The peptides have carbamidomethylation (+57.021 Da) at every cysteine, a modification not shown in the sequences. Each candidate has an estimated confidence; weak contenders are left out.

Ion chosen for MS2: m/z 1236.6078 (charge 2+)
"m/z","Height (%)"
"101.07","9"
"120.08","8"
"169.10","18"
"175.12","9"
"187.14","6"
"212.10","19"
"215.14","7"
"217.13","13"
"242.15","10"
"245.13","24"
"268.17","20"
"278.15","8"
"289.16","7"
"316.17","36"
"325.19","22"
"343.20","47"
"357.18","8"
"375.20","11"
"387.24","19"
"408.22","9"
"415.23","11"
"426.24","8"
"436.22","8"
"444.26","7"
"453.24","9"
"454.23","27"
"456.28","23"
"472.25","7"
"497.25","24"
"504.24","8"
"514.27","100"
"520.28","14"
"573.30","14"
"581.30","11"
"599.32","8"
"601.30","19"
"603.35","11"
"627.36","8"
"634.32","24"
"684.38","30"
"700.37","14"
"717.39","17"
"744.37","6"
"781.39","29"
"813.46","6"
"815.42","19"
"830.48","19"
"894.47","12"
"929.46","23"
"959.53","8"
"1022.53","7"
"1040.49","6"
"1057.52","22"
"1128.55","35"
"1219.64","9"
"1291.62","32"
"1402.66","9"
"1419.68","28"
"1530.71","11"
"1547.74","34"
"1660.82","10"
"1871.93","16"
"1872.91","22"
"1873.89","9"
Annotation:
y4: 514.27
b3: 316.17
y10: 1128.55
y13: 1547.74
y11: 1291.62
y6: 684.38
y12: 1419.68
internal EPNI: 454.23
y4-NH3: 497.25
b2: 245.13
y8: 929.46
internal PNI: 325.19
y9: 1057.52
internal PAV: 268.17
y7: 815.42
internal PN: 212.10
b6: 601.30
a4: 387.24
internal PA: 169.10
a6: 573.30
a2: 217.13
y13-NH3: 1530.71
b4: 415.23
internal PNIQQ: 581.30
internal IQ: 242.15
y14: 1660.82
internal PNIQ: 453.24
y12-NH3: 1402.66
Q immonium: 101.07
y1: 175.12
F immonium: 120.08
internal AVGE: 357.18
y5: 627.36
b5: 472.25
a5: 444.26
y2: 289.16
y9-NH3: 1040.49
Leading candidate: FPAVGEPNIQQYAQNMGLPQNR, 0.99
Modifications: none
Calculated monoisotopic mass: 2471.2016 Da
Matched intensity: 66%
Bonds covered: 18 of 21
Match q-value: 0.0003
Order taken from the database: F1-P2, P7-N8, P19-Q20

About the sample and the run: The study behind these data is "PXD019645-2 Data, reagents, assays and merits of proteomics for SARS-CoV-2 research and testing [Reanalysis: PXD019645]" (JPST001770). Digestion enzyme: trypsin. The mass spectrometer used for acquisition was Orbitrap Fusion Lumos.